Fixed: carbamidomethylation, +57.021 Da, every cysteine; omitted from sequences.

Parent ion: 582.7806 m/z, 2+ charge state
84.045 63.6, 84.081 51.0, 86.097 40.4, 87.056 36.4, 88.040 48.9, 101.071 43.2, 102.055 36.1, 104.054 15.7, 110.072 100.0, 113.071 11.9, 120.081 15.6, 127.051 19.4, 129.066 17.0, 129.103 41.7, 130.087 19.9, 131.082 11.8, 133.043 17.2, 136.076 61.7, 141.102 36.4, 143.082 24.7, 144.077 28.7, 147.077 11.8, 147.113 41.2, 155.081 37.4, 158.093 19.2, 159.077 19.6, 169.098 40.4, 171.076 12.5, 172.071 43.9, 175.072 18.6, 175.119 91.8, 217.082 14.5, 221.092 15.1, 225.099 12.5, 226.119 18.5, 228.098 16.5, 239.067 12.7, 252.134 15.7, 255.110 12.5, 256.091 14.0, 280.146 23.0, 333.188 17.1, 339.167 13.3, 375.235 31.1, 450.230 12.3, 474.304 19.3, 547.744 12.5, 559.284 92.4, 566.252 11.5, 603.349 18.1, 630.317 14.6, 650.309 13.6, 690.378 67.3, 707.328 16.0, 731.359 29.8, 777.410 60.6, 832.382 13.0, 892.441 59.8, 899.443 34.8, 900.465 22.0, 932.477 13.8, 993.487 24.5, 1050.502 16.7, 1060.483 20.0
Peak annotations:
* 175.119 = y1
* 375.235 = y3
* 474.304 = y4
* 603.349 = y5
* 690.378 = y6
* 777.410 = y7
* 892.441 = y8
* 993.487 = y9
* 1050.502 = y10
* 172.071 = b2
* 158.093 = y1-NH3
* 255.110 = b3-H2O
* 256.091 = b3-NH3
* 87.056 = a1
* 144.077 = a2
* 84.045 = imm E-H2O
* 86.097 = imm L/I
* 88.040 = imm D
* 102.055 = imm E
Assignment: NGTDSSEVSIR [confident]
Modifications: none; Theoretical neutral mass: 1163.5418 Da; Mass error: +4.1 ppm; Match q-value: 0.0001

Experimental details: The proteins were cleaved with trypsin. The data were collected using HCD fragmentation.